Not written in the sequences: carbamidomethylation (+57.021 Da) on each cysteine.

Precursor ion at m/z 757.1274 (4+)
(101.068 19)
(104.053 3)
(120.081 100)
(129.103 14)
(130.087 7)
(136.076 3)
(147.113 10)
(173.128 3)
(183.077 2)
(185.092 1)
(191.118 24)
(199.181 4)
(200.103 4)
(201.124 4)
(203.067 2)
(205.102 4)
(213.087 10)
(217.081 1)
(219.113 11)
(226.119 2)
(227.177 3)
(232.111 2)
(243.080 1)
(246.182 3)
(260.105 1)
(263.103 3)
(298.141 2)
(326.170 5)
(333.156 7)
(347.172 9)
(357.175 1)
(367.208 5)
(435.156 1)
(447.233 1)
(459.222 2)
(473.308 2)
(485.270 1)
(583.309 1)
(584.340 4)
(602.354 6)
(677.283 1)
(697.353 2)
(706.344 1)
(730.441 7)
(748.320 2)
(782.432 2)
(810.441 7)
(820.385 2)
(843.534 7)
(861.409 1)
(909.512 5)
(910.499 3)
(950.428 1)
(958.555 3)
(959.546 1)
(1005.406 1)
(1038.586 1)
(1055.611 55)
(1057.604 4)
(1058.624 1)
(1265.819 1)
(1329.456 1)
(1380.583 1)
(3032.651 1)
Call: FAQMSDTQENKDSIFDIPDIKENLVK
P(correct): 90%
Modifications: none
Elemental formula: C132H209N33O46S
Mass error: +1.8 ppm
Share of listed intensity explained: 76%
Bond coverage: 10 of 25
Neutral mass: 3024.480 Da
Stretches of unproven order: F1-A2, M4-I17, N23-L24
Fragment annotation: {"104.053": "imm(M)", "120.081": "imm(F)", "129.103": "y1-H2O", "130.087": "y1-NH3", "147.113": "y1", "173.128": "internal-SI-CO", "185.092": "internal-PD-CO", "191.118": "a2", "200.103": "internal-AQ", "201.124": "internal-SI", "203.067": "internal-SD", "213.087": "internal-PD", "217.081": "internal-DT", "219.113": "b2", "232.111": "internal-QM-CO", "246.182": "y2", "260.105": "internal-QM", "263.103": "internal-FD", "326.170": "internal-DIP", "347.172": "b3", "357.175": "internal-ENL", "435.156": "internal-MSDT", "473.308": "y4", "485.270": "internal-IKEN", "583.309": "internal-PDIKE", "584.340": "y5-H2O", "602.354": "y5", "697.353": "internal-PDIKEN", "730.441": "y6", "843.534": "y7", "958.555": "y8", "1038.586": "y9-NH3", "1055.611": "y9"}

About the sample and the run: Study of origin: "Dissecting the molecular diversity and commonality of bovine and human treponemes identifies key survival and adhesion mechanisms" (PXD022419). The sample: material: cell pellet. The protease here was trypsin. Mass spectrometer used: Q Exactive.